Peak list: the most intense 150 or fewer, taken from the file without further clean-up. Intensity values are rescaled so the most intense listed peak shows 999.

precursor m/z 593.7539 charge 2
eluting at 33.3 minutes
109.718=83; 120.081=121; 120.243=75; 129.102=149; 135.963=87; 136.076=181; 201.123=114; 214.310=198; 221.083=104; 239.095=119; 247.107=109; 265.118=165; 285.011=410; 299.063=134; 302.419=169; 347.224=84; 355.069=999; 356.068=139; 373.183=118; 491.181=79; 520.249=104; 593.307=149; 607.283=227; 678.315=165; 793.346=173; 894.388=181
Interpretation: EYTDASFTN(-17.03)R (more likely than not, 70%)
Fragment assignments: 120.081 -> imm F | 136.076 -> imm Y | 265.118 -> a_2 | 373.183 -> y_3 | 491.181 -> b_4-H2O | 520.249 -> y_4 | 607.283 -> y_5 | 678.315 -> y_6 | 793.346 -> y_7 | 894.388 -> y_8

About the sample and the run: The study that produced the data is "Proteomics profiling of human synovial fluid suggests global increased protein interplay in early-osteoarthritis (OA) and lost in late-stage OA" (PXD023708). The specimen is from Homo sapiens. Experimental condition: material: synovial fluid; clinical group: knee osteoarthritis. The sample was digested using trypsin. The measurements used Q Exactive HF-X as the mass spectrometer and HCD for fragmentation.